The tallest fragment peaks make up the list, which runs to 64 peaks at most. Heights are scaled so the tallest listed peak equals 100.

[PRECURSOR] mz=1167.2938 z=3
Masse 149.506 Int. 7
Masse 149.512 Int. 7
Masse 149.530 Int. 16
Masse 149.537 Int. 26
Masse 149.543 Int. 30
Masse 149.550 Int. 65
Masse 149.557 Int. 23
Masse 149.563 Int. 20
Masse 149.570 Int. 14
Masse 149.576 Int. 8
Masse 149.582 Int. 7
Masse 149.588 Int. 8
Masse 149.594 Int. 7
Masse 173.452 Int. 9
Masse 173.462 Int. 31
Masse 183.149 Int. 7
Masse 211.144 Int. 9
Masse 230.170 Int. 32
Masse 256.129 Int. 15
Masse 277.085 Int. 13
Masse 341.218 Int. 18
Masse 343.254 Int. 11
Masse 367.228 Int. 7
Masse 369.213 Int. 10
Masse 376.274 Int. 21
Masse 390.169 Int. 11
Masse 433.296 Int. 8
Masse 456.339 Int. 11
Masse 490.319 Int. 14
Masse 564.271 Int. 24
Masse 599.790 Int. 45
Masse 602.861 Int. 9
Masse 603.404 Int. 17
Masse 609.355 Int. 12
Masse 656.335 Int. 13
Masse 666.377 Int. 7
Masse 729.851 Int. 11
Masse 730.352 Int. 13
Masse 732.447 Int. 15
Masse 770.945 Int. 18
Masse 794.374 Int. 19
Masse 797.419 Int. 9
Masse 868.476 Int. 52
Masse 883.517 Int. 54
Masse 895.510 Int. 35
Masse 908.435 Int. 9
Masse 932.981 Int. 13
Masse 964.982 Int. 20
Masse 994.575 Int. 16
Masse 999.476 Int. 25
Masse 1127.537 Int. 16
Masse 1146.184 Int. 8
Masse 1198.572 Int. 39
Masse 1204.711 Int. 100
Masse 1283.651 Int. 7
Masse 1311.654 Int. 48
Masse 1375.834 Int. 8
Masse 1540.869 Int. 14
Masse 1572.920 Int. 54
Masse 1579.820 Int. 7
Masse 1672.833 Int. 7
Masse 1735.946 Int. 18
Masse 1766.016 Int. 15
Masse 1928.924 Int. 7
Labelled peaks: 183.15 is LP-CO internal, 211.14 is LP internal, 230.17 is tag ion, 256.13 is PTG internal, 277.09 is M[+15.9949]E internal, 341.22 is LNL internal, 367.23 is b1, 369.21 is LPTG internal, 376.27 is y1, 390.17 is IM[+15.9949]E internal, 490.32 is y2, 564.27 is b8^2, 599.79 is b9^2, 602.86 is y8^2, 603.40 is y3, 609.36 is b3, 656.34 is b10^2, 666.38 is b4, 729.85 is b11^2, 730.35 is b11^2+i, 732.45 is y4, 794.37 is b12^2, 797.42 is b5, 895.51 is y5, 994.58 is y6, 999.48 is b7, 1127.54 is b8, 1198.57 is b9, 1204.71 is y8, 1311.65 is b10, 1572.92 is y12
Likeliest peptide: [+229.1629]-HLEGMSDQAIM[+15.9949]ELNLPTGIPIVYELNK[+229.1629]
ID confidence: 99%
Molecular formula: C150[13C]8H257N35[15N]2O47S2; Calculated monoisotopic mass: 3498.8508 Da; Mass error: +2.5 ppm; Intensity explained: 55%; Bond coverage: 18 of 26; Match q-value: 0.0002; Measured neutral mass: 3498.860 Da; Order taken from the database: L2-E3, S6-D7, L13-L15, P16-I19, P20-I21

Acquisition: Source species: Homo sapiens. Experimental condition: material: sperm from semen; clinical group: normal. Enzyme used for proteolysis: trypsin. Run on Orbitrap Fusion, fragmented with HCD.